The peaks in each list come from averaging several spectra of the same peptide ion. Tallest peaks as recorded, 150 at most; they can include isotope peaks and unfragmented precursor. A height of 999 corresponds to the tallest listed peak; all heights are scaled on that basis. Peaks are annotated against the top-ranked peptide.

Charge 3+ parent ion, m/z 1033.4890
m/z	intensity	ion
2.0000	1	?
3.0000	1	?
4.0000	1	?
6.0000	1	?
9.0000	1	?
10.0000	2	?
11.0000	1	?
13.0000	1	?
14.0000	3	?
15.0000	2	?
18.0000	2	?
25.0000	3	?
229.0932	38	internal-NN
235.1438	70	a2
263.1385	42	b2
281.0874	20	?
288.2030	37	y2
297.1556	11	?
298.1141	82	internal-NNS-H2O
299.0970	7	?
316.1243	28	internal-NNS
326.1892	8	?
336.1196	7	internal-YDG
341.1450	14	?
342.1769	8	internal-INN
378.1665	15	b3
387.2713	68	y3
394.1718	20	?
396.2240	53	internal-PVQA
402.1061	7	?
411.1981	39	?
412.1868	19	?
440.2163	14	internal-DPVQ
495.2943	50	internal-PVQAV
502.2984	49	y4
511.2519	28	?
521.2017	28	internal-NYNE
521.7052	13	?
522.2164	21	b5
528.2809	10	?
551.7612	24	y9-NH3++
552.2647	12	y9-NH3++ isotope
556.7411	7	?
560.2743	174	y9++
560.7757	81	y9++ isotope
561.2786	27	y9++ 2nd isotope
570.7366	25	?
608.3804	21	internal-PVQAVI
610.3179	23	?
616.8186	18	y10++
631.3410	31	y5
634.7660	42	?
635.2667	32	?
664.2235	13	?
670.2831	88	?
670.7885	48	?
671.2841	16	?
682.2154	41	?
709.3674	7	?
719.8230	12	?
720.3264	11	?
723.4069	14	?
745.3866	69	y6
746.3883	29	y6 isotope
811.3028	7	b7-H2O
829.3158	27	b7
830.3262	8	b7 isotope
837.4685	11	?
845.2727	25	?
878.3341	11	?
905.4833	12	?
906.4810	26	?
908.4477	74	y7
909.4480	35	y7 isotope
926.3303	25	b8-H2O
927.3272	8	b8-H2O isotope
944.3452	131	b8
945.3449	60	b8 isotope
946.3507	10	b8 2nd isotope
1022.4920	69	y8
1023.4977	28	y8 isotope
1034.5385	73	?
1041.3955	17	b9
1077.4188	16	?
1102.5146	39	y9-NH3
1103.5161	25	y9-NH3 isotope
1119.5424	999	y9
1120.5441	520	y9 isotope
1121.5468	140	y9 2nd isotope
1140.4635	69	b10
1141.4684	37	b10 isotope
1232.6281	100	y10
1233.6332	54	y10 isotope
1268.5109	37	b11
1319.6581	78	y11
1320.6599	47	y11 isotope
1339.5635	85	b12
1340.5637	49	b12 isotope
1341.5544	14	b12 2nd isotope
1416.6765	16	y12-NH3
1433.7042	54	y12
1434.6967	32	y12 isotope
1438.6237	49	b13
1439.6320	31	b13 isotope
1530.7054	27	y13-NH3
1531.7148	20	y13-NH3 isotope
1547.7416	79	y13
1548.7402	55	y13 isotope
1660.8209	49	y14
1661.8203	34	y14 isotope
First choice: VYDGSC(cam)FDPVQAVINNSLPNYNEDVLR
Confidence: 0.99
Modifications: carbamidomethylation on C6
Elemental formula: C135H204N36O46S
Theoretical neutral mass: 3097.4451 Da
Matched intensity: 85%
Bond coverage: 22 of 26
Source protein: Asparagine--tRNA ligase (asnS, P0A8M0)
Protein positions: 41-67
Order taken from the database: V1-Y2, G4-S5, C6-F7, L26-R27

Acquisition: Derived from Escherichia coli. Dissociation method: HCD.